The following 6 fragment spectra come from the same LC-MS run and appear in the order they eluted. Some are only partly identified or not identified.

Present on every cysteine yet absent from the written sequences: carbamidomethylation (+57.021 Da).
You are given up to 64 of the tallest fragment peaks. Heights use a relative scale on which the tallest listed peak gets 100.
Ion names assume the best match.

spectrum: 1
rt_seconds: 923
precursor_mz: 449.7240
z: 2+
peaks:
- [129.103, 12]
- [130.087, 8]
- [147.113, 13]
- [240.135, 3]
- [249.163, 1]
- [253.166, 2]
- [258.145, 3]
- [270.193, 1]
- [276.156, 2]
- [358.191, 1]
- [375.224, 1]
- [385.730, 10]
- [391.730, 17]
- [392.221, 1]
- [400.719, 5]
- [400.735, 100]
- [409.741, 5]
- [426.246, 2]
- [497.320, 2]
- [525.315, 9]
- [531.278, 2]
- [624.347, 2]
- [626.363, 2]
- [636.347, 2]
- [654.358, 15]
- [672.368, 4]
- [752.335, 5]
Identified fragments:
* 147.113 = y1
* 276.156 = y2
* 375.224 = y3
* 270.193 = b2
* 752.335 = b6
* 129.103 = y1-H2O
* 130.087 = y1-NH3
* 258.145 = y2-H2O
* 531.278 = y5-H3PO4
* 253.166 = b2-NH3
* 426.246 = b4-H3PO4
* 525.315 = b5-H3PO4
* 654.358 = b6-H3PO4
* 400.735 = precursor-H3PO4 2+
Peptide call: IRSS[Phospho]VEK (toss-up); alternatively IRS[Phospho]SVEK (toss-up)
The doubt is over which residue is modified.
Protein: Peptidyl-prolyl cis-trans isomerase G (PPIG, Q13427)
Residues: 714-720

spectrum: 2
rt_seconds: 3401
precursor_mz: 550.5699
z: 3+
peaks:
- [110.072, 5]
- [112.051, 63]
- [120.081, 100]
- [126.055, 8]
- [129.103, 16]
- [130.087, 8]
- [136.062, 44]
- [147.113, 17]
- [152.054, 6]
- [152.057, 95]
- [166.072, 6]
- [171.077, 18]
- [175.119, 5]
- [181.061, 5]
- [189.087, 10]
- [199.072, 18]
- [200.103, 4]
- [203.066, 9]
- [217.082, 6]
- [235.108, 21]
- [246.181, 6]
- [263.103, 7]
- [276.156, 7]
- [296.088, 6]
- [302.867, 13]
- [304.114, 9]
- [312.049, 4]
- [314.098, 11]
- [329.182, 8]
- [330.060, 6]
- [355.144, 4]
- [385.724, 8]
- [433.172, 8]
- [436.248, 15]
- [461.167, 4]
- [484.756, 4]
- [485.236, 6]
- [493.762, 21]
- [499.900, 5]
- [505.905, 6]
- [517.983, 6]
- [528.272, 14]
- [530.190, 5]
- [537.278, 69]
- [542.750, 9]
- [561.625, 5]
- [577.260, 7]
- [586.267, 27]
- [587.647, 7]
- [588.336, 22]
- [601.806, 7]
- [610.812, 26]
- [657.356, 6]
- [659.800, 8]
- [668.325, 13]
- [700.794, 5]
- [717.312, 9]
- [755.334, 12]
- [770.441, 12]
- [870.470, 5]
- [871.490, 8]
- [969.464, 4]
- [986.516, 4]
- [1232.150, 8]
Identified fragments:
* 147.113 = y1
* 276.156 = y2
* 588.336 = y5
* 755.334 = y6
* 969.464 = y8
* 485.236 = y8 2+
* 542.750 = y9 2+
* 586.267 = y10 2+
* 659.800 = y11 2+
* 717.312 = y12 2+
* 217.082 = b2
* 129.103 = y1-H2O
* 130.087 = y1-NH3
* 657.356 = y6-H3PO4
* 329.182 = y6-H3PO4 2+
* 770.441 = y7-H3PO4
* 385.724 = y7-H3PO4 2+
* 871.490 = y8-H3PO4
* 436.248 = y8-H3PO4 2+
* 986.516 = y9-H3PO4
* 493.762 = y9-H3PO4 2+
* 537.278 = y10-H3PO4 2+
* 577.260 = y10-H2O 2+
* 610.812 = y11-H3PO4 2+
* 668.325 = y12-H3PO4 2+
* 199.072 = b2-H2O
* 314.098 = b3-H2O
* 461.167 = b4-H2O
* 189.087 = a2
* 304.114 = a3
* 203.066 = internal SD
* 235.108 = internal FS
* 263.103 = internal DF
* 120.081 = imm. F
Peptide call: ESDFSDTLS[Phospho]PSKEK (near certain)
Molecular formula: C66H105N16O31P
Protein: Sarcolemmal membrane-associated protein (SLMAP, Q14BN4)
Residues: 444-457

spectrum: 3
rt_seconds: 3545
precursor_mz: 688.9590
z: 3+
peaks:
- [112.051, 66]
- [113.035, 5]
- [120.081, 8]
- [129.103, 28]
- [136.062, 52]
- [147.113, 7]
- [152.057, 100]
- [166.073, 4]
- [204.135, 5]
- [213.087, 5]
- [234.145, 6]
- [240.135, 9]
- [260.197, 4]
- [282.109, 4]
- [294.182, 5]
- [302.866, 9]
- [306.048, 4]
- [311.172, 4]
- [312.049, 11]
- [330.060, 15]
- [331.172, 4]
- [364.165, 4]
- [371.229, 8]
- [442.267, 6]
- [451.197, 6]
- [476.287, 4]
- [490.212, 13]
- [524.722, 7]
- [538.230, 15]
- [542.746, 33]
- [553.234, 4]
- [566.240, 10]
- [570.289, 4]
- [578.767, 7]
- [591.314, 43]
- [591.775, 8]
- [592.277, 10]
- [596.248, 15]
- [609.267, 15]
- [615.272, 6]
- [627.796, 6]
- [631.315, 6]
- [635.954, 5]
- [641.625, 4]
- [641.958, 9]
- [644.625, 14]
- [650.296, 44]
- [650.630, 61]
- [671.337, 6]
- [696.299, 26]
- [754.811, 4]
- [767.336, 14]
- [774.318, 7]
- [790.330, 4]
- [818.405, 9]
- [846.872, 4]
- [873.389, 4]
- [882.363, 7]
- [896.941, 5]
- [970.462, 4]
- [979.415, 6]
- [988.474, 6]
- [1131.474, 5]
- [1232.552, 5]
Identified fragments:
* 147.113 = y1
* 204.135 = y2
* 364.165 = y3
* 451.197 = y4
* 538.230 = y5
* 609.267 = y6
* 696.299 = y7
* 767.336 = y8
* 882.363 = y9
* 979.415 = y10
* 490.212 = y10 2+
* 371.229 = b3
* 442.267 = b4
* 671.337 = b7
* 818.405 = b8
* 129.103 = y1-H2O
* 524.722 = y11-H3PO4 2+
* 240.135 = b2-H2O
* 988.474 = b10-H3PO4
* 120.081 = imm. F
Peptide call: KELAGGDFTS[Phospho]PDASASSCGK (very likely); alternatively KELAGGDFT[Phospho]SPDASASSCGK (long shot)
The doubt is over which residue is modified.
Molecular formula: C81H130N23O36PS
Protein: Neurabin-1 (PPP1R9A, Q9ULJ8)
Residues: 362-381

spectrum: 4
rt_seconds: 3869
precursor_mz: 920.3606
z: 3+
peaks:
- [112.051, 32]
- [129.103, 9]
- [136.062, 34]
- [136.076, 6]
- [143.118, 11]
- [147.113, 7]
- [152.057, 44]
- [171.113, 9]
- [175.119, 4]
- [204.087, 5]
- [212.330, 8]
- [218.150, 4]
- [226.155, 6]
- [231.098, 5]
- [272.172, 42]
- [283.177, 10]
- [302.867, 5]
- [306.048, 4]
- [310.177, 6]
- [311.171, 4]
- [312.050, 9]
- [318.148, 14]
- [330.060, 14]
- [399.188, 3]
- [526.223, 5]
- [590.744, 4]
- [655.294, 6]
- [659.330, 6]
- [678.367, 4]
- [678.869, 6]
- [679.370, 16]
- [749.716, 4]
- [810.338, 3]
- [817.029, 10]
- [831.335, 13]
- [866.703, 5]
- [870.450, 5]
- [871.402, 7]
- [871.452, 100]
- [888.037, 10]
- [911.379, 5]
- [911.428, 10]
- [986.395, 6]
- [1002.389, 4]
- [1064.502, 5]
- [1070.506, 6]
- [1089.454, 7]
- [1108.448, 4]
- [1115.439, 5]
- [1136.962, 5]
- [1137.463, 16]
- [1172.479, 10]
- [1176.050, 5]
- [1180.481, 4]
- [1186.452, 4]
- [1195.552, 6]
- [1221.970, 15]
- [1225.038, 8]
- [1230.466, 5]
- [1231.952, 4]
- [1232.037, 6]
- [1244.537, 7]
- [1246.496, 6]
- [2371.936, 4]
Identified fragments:
* 147.113 = y1
* 310.177 = y2
* 655.294 = y5
* 986.395 = y8
* 1115.439 = y9
* 1230.466 = y10
* 171.113 = b2
* 318.148 = b3
* 659.330 = b7
* 1070.506 = b11
* 129.103 = y1-H2O
* 1108.448 = y19-H3PO4 2+
* 1136.962 = y20-H3PO4 2+
* 1172.479 = y21-H3PO4 2+
* 143.118 = a2
* 136.076 = imm. Y
Peptide call: GLM[Oxidation]AGGRPEGQYS[Phospho]EDEDTDTDEYK (near certain)
Molecular formula: C109H164N29O51PS
Protein: Chaperone Ric-8A (RIC8A, Q9NPQ8)
Residues: 424-447

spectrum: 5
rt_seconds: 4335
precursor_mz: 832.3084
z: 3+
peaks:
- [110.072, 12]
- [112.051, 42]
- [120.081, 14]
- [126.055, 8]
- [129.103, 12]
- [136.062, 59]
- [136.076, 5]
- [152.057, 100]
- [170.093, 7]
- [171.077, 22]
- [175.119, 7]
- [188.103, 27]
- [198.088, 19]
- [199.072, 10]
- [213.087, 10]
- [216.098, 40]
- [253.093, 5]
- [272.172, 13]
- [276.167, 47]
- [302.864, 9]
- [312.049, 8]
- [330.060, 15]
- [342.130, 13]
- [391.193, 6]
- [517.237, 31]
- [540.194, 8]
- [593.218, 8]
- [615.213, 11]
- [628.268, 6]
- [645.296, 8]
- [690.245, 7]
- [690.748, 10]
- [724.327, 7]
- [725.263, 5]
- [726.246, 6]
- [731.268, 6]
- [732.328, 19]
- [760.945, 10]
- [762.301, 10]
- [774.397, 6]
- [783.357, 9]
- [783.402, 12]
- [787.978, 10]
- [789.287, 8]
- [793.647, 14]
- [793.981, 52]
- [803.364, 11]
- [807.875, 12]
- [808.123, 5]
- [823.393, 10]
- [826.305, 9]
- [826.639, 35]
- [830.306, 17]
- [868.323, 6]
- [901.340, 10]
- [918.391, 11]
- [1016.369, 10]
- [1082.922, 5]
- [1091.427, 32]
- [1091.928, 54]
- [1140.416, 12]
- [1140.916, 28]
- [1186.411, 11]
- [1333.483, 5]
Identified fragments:
* 175.119 = y1
* 276.167 = y2
* 391.193 = y3
* 615.213 = y5
* 830.306 = y7
* 901.340 = y8
* 1016.369 = y9
* 1140.416 = y19 2+
* 216.098 = b2
* 517.237 = y5-H3PO4
* 645.296 = y6-H3PO4
* 725.263 = y6-H2O
* 726.246 = y6-NH3
* 732.328 = y7-H3PO4
* 803.364 = y8-H3PO4
* 918.391 = y9-H3PO4
* 1091.427 = y19-H3PO4 2+
* 198.088 = b2-H2O
* 199.072 = b2-NH3
* 540.194 = b5-NH3
* 1186.411 = b10-NH3
* 593.218 = b10-H2O 2+
* 1333.483 = b11-NH3
* 731.268 = b12-H2O 2+
* 188.103 = a2
* 826.305 = precursor-H2O 3+
* 826.639 = precursor-NH3 3+
* 213.087 = internal PD
* 342.130 = internal PDE
* 110.072 = imm. H
* 120.081 = imm. F
* 1091.928 = y19-H3PO4 2+ isotope
* 1140.916 = y19 2+ isotope
Peptide call: QSPDEFCHSDFEDASQGS[Phospho]DTR (very likely)
Molecular formula: C97H140N29O45PS
Protein: BTB/POZ domain-containing protein KCTD16 (KCTD16, Q68DU8)
Residues: 129-149

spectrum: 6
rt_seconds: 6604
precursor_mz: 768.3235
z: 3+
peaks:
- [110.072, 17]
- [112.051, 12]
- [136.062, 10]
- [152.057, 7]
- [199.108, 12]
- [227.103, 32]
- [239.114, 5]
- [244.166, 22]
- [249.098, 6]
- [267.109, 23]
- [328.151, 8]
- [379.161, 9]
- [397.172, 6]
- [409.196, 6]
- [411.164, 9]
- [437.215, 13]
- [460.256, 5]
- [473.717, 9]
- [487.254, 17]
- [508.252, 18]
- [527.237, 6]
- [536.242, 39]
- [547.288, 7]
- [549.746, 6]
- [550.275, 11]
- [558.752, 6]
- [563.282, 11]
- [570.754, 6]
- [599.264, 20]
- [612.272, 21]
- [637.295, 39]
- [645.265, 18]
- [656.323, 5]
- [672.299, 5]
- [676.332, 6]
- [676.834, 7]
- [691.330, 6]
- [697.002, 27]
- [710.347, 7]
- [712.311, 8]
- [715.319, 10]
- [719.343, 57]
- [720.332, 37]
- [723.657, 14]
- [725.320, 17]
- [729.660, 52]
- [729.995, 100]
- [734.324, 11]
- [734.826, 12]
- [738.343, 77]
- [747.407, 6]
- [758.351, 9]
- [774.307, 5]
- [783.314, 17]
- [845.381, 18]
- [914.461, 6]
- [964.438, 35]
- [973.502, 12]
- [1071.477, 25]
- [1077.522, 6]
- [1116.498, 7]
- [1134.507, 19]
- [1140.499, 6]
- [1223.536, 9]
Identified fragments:
* 244.166 = y2
* 411.164 = y3
* 645.265 = y5
* 758.351 = y6
* 845.381 = y7
* 1071.477 = y9
* 536.242 = y9 2+
* 783.314 = y13 2+
* 267.109 = b2
* 437.215 = b4
* 508.252 = b5
* 637.295 = b6
* 738.343 = b7
* 964.438 = b9
* 460.256 = y4-H3PO4
* 547.288 = y5-H3PO4
* 747.407 = y7-H3PO4
* 973.502 = y9-H3PO4
* 487.254 = y9-H3PO4 2+
* 527.237 = y9-H2O 2+
* 1140.499 = y10-H3PO4
* 570.754 = y10-H3PO4 2+
* 734.324 = y13-H3PO4 2+
* 774.307 = y13-H2O 2+
* 249.098 = b2-H2O
* 720.332 = b7-H2O
* 409.196 = b8-H2O 2+
* 473.717 = b9-H2O 2+
* 1134.507 = b11-H3PO4
* 239.114 = a2
* 710.347 = a7
* 199.108 = internal TP
* 227.103 = internal PE
* 328.151 = internal ETP
* 110.072 = imm. H
* 734.826 = y13-H3PO4 2+ isotope
Peptide call: HEGLAETPETS[Phospho]PESLSFS[Phospho]PK (very likely)
Molecular formula: C93H145N23O41P2
Protein: Ankyrin-2 (ANK2, Q01484)
Residues: 2233-2252

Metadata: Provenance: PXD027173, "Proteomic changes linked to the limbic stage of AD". Source organism: Homo sapiens. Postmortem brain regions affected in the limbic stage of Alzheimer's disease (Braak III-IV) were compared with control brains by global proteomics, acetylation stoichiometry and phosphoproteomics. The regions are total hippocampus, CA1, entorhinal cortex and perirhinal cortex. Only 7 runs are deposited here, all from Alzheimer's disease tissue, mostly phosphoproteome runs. Sample conditions: material: brain tissue, entorhinal cortex; clinical group: Alzheimer's disease (Braak stage III-IV); extract: Fe(III)-IMAC phosphopeptide enrichment. Digestion of the proteins employed trypsin. Instrument and fragmentation method: Q Exactive HF, HCD.